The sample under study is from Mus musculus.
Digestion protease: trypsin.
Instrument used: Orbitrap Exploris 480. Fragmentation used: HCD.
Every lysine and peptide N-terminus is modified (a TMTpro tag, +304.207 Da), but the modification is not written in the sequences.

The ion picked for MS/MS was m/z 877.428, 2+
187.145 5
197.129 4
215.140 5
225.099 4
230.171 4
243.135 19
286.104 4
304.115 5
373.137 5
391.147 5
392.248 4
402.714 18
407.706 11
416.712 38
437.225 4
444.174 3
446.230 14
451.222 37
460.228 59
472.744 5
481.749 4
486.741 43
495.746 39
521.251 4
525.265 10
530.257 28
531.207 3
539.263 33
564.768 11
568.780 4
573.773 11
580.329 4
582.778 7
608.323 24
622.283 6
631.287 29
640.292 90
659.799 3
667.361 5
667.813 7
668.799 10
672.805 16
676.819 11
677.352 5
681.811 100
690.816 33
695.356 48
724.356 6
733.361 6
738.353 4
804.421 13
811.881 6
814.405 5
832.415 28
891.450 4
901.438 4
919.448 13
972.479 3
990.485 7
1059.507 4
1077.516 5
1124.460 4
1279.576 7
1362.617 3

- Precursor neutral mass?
  1752.841 Da, from (m/z − 1.00728) × 2.

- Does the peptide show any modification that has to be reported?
  No, none to report.

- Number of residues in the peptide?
  Number of residues: 14.

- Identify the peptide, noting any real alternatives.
  1) SSESHSASSDTIEL, high

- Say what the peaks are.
  1059.507 y10; 530.257 y10++; 573.773 y11++; 1362.617 y13; 681.811 y13++; 392.248 b1; 608.323 b3; 695.356 b4; 832.415 b5; 919.448 b6; 990.485 b7; 495.746 b7++; 1077.516 b8; 539.263 b8++; 582.778 b9++; 1279.576 b10; 640.292 b10++; 690.816 b11++; 811.881 b13++; 243.135 y2-H2O; 521.251 y10-H2O++; 564.768 y11-H2O++; 672.805 y13-H2O++; 677.352 b4-H2O; 814.405 b5-H2O; 901.438 b6-H2O; 972.479 b7-H2O; 486.741 b7-H2O++; 631.287 b10-H2O++; 738.353 b12-H2O++; 580.329 a3; 667.361 a4; 804.421 a5; 891.450 a6; 187.145 TI-CO internal; 197.129 TI-H2O internal; 215.140 TI internal; 225.099 SH internal; 286.104 SES-H2O internal; 304.115 SES internal; 391.147 SSDT internal

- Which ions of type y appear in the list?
  y10, y11 and y13.

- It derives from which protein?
  Proline-rich transmembrane protein 3 (Prrt3, Q6PE13), residues 958 to 971.